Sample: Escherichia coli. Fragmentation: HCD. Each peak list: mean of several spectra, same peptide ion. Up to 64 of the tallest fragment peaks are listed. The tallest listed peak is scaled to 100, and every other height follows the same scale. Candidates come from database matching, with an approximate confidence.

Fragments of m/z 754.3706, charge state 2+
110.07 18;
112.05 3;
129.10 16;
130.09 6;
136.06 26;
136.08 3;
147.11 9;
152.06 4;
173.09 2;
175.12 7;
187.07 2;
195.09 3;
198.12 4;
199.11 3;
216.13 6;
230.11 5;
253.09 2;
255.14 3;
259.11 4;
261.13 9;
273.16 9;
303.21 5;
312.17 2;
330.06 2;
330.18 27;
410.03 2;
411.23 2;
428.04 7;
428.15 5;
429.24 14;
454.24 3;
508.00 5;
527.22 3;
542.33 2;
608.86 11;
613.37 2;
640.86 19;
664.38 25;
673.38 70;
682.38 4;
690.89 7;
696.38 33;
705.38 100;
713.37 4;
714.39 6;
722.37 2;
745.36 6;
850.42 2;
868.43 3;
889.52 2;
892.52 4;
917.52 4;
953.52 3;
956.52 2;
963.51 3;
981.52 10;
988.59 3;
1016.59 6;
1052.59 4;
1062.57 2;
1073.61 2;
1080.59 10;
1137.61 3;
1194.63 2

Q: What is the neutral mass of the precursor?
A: The calculation (m/z − 1.00728) × 2 returns 1506.727 Da.

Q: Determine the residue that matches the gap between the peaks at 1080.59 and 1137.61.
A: The spacing comes out at 57.02. That corresponds to glycine (G), residue mass 57.02.

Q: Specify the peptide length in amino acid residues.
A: 14 residues in total.

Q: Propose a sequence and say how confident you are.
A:
1) EPARPM(ox)VAIVGGS(ph)K - 99%

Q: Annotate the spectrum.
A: 129.10 (y(1)-H2O); 130.09 (y(1)-NH3); 147.11 (y(1)); 199.11 (a(2)); 216.13 (y(2)-H3PO4); 273.16 (y(3)-H3PO4); 330.18 (y(4)-H3PO4); 428.15 (y(4)); 429.24 (y(5)-H3PO4); 454.24 (b(4)); 527.22 (y(5)); 542.33 (y(6)-H3PO4); 613.37 (y(7)-H3PO4); 640.86 (y(13)-H3PO4++); 705.38 (precursor-H3PO4++); 722.37 (precursor-CH4SO++); 745.36 (precursor-H2O++); 850.42 (b(8)-H2O); 868.43 (b(8)); 917.52 (b(9)-CH4SO); 953.52 (a(9)); 956.52 (y(10)-H3PO4); 963.51 (b(9)-H2O); 981.52 (b(9)); 1016.59 (b(10)-CH4SO); 1052.59 (a(10)); 1062.57 (b(10)-H2O); 1073.61 (b(11)-CH4SO); 1080.59 (b(10)); 1137.61 (b(11)); 1194.63 (b(12))

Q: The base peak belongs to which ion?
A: The peak at m/z 705.38 belongs to precursor-H3PO4++, i.e. the whole peptide after loss of phosphoric acid.

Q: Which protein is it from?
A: Phosphoglycerate kinase (pgk, P0A799), residues 180 to 193.

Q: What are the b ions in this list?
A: b4, b8, b9, b10, b11 and b12.